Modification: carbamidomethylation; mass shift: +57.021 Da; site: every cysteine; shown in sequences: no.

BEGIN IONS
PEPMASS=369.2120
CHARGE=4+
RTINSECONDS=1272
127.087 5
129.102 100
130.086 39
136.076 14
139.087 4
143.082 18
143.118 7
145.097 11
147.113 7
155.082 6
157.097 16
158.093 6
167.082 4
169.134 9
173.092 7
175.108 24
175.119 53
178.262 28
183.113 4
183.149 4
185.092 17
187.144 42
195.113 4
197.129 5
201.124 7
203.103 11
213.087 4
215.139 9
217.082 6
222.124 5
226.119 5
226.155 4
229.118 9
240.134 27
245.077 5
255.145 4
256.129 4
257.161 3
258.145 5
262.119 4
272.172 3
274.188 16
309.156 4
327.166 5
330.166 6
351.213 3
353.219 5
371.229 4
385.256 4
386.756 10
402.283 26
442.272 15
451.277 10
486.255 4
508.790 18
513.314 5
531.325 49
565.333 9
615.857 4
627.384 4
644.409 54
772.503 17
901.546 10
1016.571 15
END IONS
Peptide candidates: {"AATTLDEKIEKVR": "99%"}
Calculated mass: 1472.8199 Da
Error: -0.7 ppm
Share of listed intensity explained: 67%
Cleavages seen: 11 of 12
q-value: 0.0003
Organism: Homo sapiens
Measured neutral mass: 1472.819 Da
Identified fragments: y1 175.119; y2 274.188; y3 402.283; y4 531.325; y5 644.409; y6 772.503; y6++ 386.756; y7 901.546; y7++ 451.277; y8 1016.571; y8++ 508.790; y9++ 565.333; y10++ 615.857; b2 143.082; y1-NH3 158.093; y2-NH3 257.161; y3-NH3 385.256; y4-H2O 513.314; y5-NH3 627.384; y7-H2O++ 442.272; b3-H2O 226.119; b4-H2O 327.166; int. AT-CO 145.097; int. AT-H2O 155.082; int. AT 173.092; int. TT-CO 175.108; int. TT-H2O 185.092; int. TL-CO 187.144; int. TL-H2O 197.129; int. LD-CO 201.124; int. TT 203.103; int. TL 215.139; int. DE-CO 217.082; int. LD 229.118; int. EK-H2O 240.134; int. DE 245.077; int. EK 258.145; int. TLD 330.166; int. EKI-H2O 353.219; int. EKI 371.229; int. LDEK 486.255

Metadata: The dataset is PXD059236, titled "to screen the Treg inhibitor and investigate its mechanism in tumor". Organism of origin: Homo sapiens. The sample: strain: HEK293T expressing RUNX1-Clu-Myc; genotype: overexpression of RUNX1-Clu-Myc; treatment: MG132 then Lanatoside C; dose: MG132 5 µM; time: MG132 1 h, then Lanatoside C 6 h. Digestion enzyme: trypsin. Instrument: Orbitrap Fusion Lumos, HCD.